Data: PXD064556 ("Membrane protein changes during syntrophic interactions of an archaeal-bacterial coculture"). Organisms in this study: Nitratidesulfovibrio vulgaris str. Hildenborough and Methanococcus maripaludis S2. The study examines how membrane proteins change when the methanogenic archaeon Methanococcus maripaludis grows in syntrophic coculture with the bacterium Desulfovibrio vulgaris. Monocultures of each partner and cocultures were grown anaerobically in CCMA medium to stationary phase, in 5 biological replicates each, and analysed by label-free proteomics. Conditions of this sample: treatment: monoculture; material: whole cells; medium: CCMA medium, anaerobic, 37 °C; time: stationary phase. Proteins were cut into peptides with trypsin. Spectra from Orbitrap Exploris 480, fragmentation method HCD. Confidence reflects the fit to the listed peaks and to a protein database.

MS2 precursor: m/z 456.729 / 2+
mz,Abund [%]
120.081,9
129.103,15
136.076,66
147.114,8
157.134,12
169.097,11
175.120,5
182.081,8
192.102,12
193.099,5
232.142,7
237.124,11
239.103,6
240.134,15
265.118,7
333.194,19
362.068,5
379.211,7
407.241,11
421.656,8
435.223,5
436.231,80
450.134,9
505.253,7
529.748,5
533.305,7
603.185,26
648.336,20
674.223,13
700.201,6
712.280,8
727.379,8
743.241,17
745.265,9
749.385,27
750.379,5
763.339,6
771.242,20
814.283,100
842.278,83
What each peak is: 129.10 y1-H2O; 136.08 Imm-Y; 147.11 y1; 237.12 a2; 265.12 b2; 333.19 y2; 533.31 y4; 648.34 y5; 749.39 y6
Putative IDs:
1. YTDSIWK	99%
Backbone bonds with an ion: 5 of 6
Protein match: Isoleucine--tRNA ligase (ileS, Q6LX78)
Location: 365-371
Protein's organism: Methanococcus maripaludis
Residues whose order the peaks leave open: S4-I5